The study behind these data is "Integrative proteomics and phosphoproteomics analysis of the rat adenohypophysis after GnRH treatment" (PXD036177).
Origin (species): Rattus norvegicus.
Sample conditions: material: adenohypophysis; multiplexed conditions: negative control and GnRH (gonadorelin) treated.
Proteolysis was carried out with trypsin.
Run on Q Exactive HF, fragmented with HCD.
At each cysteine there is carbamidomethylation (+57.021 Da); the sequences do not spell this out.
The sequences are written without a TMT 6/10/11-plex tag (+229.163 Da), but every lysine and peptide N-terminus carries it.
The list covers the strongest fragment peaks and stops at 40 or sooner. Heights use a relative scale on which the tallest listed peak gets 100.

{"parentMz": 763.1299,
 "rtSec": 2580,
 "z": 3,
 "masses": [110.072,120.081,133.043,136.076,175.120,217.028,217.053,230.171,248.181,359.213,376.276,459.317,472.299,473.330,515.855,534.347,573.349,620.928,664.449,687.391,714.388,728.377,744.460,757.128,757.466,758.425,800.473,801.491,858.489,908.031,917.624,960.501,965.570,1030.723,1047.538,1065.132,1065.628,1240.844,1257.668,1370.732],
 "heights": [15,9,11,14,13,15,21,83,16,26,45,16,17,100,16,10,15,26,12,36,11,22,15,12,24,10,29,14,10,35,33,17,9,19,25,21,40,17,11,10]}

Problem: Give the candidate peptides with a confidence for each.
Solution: ELTNICSPIISKPK, probability 99%

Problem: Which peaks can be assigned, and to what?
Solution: 376.28 -> y1, 473.33 -> y2, 917.62 -> y4, 459.32 -> y4^2+, 1030.72 -> y5, 515.86 -> y5^2+, 1240.84 -> y7, 620.93 -> y7^2+, 664.45 -> y8^2+, 744.46 -> y9^2+, 359.21 -> b1, 472.30 -> b2, 573.35 -> b3, 687.39 -> b4, 800.47 -> b5, 960.50 -> b6, 1047.54 -> b7, 1257.67 -> b9, 908.03 -> b12^2+, 757.13 -> prec-H2O^3+, 757.47 -> prec-NH3^3+, 133.04 -> imm C(cam), 230.17 -> tag ion

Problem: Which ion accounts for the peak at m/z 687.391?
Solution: You are looking at b4 at m/z 687.391, which corresponds to the first 4 residues (ELTN), charge 1+.